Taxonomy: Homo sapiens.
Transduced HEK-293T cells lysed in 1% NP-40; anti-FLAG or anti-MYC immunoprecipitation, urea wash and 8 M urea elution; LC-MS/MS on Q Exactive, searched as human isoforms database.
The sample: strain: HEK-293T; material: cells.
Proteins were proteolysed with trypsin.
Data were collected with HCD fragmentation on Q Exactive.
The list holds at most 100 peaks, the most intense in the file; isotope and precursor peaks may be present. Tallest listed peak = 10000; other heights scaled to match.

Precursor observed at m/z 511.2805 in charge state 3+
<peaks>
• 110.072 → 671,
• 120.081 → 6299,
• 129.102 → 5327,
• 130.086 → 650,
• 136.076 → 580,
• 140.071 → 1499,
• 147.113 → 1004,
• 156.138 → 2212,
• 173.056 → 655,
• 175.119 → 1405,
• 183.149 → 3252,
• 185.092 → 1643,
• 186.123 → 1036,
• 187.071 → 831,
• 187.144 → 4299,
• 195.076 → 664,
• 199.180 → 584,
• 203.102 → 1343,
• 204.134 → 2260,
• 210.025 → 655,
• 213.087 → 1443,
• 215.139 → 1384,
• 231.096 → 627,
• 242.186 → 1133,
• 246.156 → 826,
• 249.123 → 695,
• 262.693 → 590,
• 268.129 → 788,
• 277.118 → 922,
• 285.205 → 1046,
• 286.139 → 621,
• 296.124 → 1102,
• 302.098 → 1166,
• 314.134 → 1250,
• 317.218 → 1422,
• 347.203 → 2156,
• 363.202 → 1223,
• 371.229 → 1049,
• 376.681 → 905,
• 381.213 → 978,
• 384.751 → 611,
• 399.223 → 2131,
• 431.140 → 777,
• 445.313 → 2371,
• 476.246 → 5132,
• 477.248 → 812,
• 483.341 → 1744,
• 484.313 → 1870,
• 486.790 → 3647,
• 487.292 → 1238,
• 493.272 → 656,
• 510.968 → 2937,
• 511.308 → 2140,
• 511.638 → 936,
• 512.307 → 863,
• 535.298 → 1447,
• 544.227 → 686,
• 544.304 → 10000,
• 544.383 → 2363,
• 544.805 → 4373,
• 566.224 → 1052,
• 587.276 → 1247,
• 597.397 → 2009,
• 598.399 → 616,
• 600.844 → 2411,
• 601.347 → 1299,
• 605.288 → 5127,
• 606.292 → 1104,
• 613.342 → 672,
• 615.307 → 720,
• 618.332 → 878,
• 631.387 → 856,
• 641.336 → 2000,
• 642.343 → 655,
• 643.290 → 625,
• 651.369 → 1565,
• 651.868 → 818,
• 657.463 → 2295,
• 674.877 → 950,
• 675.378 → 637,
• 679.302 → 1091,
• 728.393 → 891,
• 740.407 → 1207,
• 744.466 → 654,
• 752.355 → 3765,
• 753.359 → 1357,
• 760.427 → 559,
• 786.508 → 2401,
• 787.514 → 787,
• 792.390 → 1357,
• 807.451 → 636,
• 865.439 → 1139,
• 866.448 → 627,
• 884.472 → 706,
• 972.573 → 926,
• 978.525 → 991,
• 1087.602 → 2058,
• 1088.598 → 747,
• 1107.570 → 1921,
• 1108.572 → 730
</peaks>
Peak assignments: 147.11 y1 +K, 204.13 y2 +G, 317.22 y3 +I, 445.31 y4 +K, 544.38 y5 +V, 657.46 y6 +L, 786.51 y7 +E, 972.57 y9 +GE, 486.79 y9++, 1087.60 y10 +D, 544.30 y10++, 600.84 y11++ +I, 651.37 y12++ +T, 231.10 b2 +ET, 129.10 y1-H2O, 130.09 y1-NH3, 186.12 y2-H2O, 384.75 y7-H2O++, 535.30 y10-H2O++, 213.09 b2-H2O, 314.13 b3-H2O, 203.10 a2, 286.14 internal-IDG, 302.10 internal-DGE, 431.14 internal-DGEE, 487.29 y9++ iso1, 544.81 y10++ iso1, 601.35 y11++ iso1, 651.87 y12++ iso1, 787.51 y7 iso1, 1088.60 y10 iso1
Peptide: ETTIDGEELVKIGK
Probability: 99%
Modifications: none | Calculated mass: 1530.8141 Da | Error: +3.6 ppm | Share of listed intensity explained: 38% | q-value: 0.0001 | Taxon: Homo sapiens | Residues the ladder does not order: E1-T2, G6-E7